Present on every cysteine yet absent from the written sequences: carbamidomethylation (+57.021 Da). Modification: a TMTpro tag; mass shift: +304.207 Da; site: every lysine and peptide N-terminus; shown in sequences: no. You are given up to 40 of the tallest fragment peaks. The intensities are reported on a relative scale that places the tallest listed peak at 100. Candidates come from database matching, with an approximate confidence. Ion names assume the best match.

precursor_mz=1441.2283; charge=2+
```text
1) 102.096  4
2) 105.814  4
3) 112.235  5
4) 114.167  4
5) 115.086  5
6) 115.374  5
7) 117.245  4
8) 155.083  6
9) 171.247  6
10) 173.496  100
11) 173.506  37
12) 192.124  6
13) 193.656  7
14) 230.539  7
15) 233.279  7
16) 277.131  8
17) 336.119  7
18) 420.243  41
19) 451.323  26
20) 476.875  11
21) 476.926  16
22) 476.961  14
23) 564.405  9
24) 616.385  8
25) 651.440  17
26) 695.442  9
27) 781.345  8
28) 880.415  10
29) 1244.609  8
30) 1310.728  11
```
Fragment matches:
451.323  y1 +K
564.405  y2 +I
651.440  y3 +S
1310.728  y9
420.243  b1 +N[Deamidated]
781.345  b5
880.415  b6 +V
Rank 1: N[Deamidated]GSCGVSYIAQEPGNYEVSIK
Confidence: 90%
Also possible: -
Mods: deamidation on N1 | Calculated mass: 2880.4461 Da | Precursor error: -1.4 ppm | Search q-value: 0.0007 | Organism: Mus musculus | Order not fixed by the main ion series: G2-G5, S7-E12, P13-V18

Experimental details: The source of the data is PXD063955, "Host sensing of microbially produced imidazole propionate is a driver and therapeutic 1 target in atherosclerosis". Sample from Mus musculus. The enzyme used for digestion was trypsin. Spectra were recorded on Orbitrap Fusion using HCD fragmentation.